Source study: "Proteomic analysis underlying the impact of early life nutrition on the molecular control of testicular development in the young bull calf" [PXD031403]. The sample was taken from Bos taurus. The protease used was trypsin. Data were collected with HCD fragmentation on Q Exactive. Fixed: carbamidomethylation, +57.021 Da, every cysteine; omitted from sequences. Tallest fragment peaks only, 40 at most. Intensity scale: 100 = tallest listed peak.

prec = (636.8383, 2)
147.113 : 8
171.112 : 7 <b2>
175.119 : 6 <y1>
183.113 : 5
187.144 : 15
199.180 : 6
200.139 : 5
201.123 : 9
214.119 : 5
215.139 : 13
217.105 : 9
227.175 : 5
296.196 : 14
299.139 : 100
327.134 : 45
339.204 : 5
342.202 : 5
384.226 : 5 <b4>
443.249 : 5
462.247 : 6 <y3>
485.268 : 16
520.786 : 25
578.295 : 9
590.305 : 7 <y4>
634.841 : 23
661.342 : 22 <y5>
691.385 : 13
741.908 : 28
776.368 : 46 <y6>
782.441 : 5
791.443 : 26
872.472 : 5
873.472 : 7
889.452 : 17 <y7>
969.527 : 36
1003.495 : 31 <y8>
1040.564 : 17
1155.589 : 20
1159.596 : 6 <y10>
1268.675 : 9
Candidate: LGVNLDAQTWR
Probability: 0.99
Modifications: none
Chemical formula: C56H89N17O17
Calculated mass: 1271.6622 Da
Error: -0.1 ppm
Explained intensity: 24%
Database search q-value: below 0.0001
Protein match: Trifunctional purine biosynthetic protein adenosine-3 (GART, Q59A32)
Organism: Bos taurus
Observed mass: 1271.662 Da
Probably co-isolated: YYVTIIDAPGHRDFIK/3 at m/z 636.67, with y1 at 147.113 | b2 at 327.134 | y7 at 872.472 | y8 at 969.527 | y9 at 1040.564 | y10 at 1155.589 | y11 at 1268.675